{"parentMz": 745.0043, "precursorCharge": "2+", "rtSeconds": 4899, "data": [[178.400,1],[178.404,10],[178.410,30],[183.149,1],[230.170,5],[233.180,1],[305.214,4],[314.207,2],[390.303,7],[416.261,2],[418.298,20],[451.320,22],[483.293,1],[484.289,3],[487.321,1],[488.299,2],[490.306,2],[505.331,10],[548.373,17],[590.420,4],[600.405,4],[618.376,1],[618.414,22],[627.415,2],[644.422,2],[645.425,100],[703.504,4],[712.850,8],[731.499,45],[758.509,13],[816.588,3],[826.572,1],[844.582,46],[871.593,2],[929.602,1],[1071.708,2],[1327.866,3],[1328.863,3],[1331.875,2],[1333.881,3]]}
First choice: [TMTpro]-ISLIIPPK[TMTpro]
P(correct): 99%
Next best: nothing close
Chemical formula: C59[13C]14H127N11[15N]4O16
Theoretical neutral mass: 1487.9936 Da
Backbone bonds with an ion: 7 of 7
From protein: Eukaryotic peptide chain release factor subunit 1 (ETF1, P62495)
Organism: Homo sapiens
Assignments: 451.32 = y1, 548.37 = y2, 645.43 = y3, 758.51 = y4, 871.59 = y5, 1071.71 = y7, 418.30 = b1, 505.33 = b2, 618.41 = b3, 731.50 = b4, 844.58 = b5, 627.42 = y3-H2O, 487.32 = b2-H2O, 600.41 = b3-H2O, 826.57 = b5-H2O, 390.30 = a1, 590.42 = a3, 703.50 = a4, 816.59 = a5, 314.21 = SLI internal, 305.21 = tag ion

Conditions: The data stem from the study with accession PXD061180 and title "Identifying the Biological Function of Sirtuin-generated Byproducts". Organism of origin: Homo sapiens. The sample: strain: HCT116; material: cell lysate; extract: soluble fraction after 48-58 °C heat gradient; multiplexed treatments: water control, O-acetyl-ADP-ribose, ADP-ribose, nicotinamide, NAD, AMP (1 mM each). Digestion of the proteins employed trypsin. Fragmentation: HCD; instrument: Orbitrap Fusion Lumos.